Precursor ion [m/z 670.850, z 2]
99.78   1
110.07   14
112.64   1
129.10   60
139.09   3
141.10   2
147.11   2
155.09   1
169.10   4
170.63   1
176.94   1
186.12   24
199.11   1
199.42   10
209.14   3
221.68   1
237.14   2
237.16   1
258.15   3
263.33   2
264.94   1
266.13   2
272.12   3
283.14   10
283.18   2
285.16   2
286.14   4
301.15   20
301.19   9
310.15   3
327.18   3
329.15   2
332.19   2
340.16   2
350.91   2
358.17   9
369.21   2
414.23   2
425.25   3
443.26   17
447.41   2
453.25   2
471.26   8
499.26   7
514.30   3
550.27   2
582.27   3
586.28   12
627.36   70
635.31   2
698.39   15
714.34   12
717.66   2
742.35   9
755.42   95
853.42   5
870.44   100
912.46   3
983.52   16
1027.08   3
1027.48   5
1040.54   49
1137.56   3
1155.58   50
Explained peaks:
y1 +K 147.11
y3 +PG 301.19
y5 +GR 514.30
y6 +P(+15.99) 627.36
y7 +A 698.39
y8 +G 755.42
y9 +D 870.44
y10 +I 983.52
y11 +G 1040.54
y12 +D 1155.58
b2 +GK 186.12
b3 +D 301.15
b4 +G 358.17
b5 +I 471.26
b6 +D 586.28
b8 +GA 714.34
b12 1137.56
y1-H2O 129.10
y3-H2O 283.18
y9-NH3 853.42
b2-NH3 169.10
b3-H2O 283.14
b4-H2O 340.16
b5-H2O 453.25
a5 443.26
internal DGI 286.14
internal P(+15.99)GR 327.18
internal KDGI 414.23
Candidate peptides:
  GKDGIDGAP(+15.99)GRPGK - 90%
Mods: oxidation on P9
Bonds covered: 11 of 13
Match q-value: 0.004
Protein: Putative collagen alpha-1(V) chain (A0A5K4FDX2)
Precursor neutral mass: 1339.685 Da
Residues the ladder does not order: G1-K2, G10-R11

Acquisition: Biological source: Schistosoma mansoni. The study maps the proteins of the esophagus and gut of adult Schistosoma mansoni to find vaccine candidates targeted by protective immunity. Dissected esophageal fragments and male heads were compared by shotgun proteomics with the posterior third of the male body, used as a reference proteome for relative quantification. Sample details: material: esophageal fragment; time: adult, 45 days after mouse infection. Enzyme: trypsin.